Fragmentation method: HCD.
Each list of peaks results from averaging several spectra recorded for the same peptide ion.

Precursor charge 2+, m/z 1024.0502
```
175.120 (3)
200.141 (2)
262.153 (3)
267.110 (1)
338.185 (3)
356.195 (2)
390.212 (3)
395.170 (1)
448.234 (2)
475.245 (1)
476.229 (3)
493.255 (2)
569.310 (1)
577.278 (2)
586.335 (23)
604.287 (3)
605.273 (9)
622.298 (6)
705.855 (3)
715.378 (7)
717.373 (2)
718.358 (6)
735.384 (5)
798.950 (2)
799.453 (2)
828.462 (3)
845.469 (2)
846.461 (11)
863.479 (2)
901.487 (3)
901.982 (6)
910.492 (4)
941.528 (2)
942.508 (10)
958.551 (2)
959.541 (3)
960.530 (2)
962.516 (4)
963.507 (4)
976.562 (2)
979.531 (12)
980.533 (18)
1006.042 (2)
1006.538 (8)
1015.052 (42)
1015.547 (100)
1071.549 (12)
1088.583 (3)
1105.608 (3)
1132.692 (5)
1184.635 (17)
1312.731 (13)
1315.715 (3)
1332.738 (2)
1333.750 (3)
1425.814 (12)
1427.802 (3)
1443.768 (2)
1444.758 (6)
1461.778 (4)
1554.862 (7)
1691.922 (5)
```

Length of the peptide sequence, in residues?
17 residues in total.

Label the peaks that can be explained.
y1 +R (175.120), y2 +S (262.153), y3 +Q (390.212), y5 +PV (586.335), y6 +E (715.378), y7 +I (828.462), y8 +N (942.508), y9 +E (1071.549), y10 +L (1184.635), y11 +K (1312.731), y12 +L (1425.814), y13 +E (1554.862), y14 +H (1691.922), y14++ (846.461), y15++ +Q (910.492), b3 +QVQ (356.195), b4 +H (493.255), b5 +E (622.298), b6 +L (735.384), b7 +K (863.479), b8 +L (976.562), b9 +E (1105.608), b11 +NI (1332.738), b12 +E (1461.778), y5-NH3 (569.310), y15-H2O++ (901.487), y15-NH3++ (901.982), b3-H2O (338.185), b4-H2O (475.245), b4-NH3 (476.229), b5-H2O (604.287), b5-NH3 (605.273), b6-H2O (717.373), b6-NH3 (718.358), b7-H2O (845.469), b8-H2O (958.551), b8-NH3 (959.541), b9-NH3 (1088.583), b11-NH3 (1315.715), b12-H2O (1443.768), b12-NH3 (1444.758), a2 (200.141), precursor-H2O++ (1015.052), precursor-NH3++ (1015.547), int(HE) (267.110), int(QHE) (395.170), b8-NH3 13C (960.530), b11 13C (1333.750)

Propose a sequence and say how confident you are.
1. QVQHELKLENIEPVQSR, firm, 99%